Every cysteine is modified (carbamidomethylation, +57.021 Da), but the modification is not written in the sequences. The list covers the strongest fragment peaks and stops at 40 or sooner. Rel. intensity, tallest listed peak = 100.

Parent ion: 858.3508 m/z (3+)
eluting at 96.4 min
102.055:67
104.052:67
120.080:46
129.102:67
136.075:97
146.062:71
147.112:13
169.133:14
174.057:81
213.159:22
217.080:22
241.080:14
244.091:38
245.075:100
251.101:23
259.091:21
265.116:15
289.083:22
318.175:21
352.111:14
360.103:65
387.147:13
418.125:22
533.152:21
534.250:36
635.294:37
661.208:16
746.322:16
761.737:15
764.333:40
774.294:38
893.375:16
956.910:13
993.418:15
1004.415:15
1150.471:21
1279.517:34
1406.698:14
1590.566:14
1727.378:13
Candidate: [Acetyl]-MDEDQLLDYEEEQEETTDGNK
How sure: 99%
Also possible: none in contention
PTMs: acetylation on the N-terminus | Theoretical neutral mass: 2572.0283 Da | Mass error: +0.9 ppm | Share of listed intensity explained: 84% | Bond coverage: 14 of 20 | Protein: RNA helicase (bma-hel-1, A0A0K0IYM5) | Location: 1-21 | Species: Brugia malayi | Neutral mass: 2572.031 Da | Residues whose order the peaks leave open: L7-E10, E12-Q13, T17-D18, G19-N20
What each peak is:
147.112 y1
318.175 y3
534.250 y5
635.294 y6
764.333 y7
893.375 y8
1150.471 y10
1279.517 y11
956.910 y16^2
174.057 b1
289.083 b2
418.125 b3
533.152 b4
661.208 b5
774.294 b6
129.102 y1-H2O
746.322 y7-H2O
1004.415 y9-NH3
146.062 a1
217.080 internal TD
241.080 internal EE-H2O
244.091 internal DQ
245.075 internal DE
259.091 internal EE
360.103 internal DED
387.147 internal EEQ
102.055 immonium E
104.052 immonium M
136.075 immonium Y

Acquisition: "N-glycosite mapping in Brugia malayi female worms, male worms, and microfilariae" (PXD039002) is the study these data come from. Sample organism: Brugia malayi. Peptides were generated by digestion with trypsin. Mass spectrometer Q Exactive, fragmentation HCD.